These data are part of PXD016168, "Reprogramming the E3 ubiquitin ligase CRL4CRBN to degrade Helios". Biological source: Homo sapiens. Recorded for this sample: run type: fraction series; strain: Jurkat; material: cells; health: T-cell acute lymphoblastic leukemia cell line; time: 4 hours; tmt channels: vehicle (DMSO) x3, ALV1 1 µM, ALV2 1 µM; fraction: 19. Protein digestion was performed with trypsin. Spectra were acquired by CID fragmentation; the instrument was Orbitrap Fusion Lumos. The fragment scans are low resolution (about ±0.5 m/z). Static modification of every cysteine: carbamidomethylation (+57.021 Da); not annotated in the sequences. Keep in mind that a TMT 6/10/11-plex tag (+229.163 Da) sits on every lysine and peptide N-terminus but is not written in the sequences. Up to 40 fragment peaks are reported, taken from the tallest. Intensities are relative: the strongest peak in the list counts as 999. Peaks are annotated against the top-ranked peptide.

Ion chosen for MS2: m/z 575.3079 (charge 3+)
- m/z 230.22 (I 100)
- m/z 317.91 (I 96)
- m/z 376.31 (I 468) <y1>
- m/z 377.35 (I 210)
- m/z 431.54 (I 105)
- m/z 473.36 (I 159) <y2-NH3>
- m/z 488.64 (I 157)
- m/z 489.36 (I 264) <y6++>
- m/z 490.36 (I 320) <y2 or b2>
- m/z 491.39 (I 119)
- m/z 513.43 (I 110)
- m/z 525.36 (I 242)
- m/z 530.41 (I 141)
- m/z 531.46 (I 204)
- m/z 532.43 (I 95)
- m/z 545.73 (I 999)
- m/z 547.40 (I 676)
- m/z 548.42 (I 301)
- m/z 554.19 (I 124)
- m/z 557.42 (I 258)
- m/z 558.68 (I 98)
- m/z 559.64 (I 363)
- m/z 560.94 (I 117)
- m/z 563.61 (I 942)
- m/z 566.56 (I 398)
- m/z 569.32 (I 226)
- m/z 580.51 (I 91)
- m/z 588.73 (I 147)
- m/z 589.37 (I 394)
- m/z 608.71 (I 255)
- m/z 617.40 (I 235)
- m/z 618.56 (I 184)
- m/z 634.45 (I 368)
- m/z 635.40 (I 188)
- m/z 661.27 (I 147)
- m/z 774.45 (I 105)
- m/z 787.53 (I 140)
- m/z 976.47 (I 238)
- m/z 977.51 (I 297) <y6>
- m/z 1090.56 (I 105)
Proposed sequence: M(+15.99)IPCGWLMNK, 65% or anything else, 35%
Observed mass: 1722.902 Da